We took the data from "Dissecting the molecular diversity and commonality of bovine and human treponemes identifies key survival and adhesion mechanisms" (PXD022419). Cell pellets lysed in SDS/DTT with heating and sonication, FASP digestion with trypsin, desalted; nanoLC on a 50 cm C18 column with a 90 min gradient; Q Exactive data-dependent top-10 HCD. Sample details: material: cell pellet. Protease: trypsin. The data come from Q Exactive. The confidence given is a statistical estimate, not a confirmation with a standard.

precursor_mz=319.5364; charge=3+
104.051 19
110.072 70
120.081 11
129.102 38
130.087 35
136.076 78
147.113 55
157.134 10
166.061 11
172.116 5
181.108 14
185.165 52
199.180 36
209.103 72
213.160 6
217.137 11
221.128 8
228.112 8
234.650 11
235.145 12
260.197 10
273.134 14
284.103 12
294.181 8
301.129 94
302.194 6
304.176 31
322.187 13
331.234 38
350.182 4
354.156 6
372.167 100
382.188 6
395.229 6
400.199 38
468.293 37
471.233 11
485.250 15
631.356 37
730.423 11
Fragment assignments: immonium H at 110.072, y1-H2O at 129.102, y1-NH3 at 130.087, immonium Y at 136.076, y1 at 147.113, a2 at 199.180, y4^2 at 234.650, y2 at 260.197, internal HAL at 322.187, y3 at 331.234, internal YHA at 372.167, internal VYH at 400.199, y4 at 468.293, internal VYHA at 471.233, internal YHAL at 485.250, y5 at 631.356, y6 at 730.423
Sequence: LLVYHALK
Confidence: firm
Molecular formula: C47H77N11O10
Bond coverage: 6 of 7
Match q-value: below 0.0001
Source protein: Citrate lyase subunit beta (citE, A0A0B7GXI8)
Residues: 51-58
Neutral mass: 955.587 Da
Order not fixed by the main ion series: none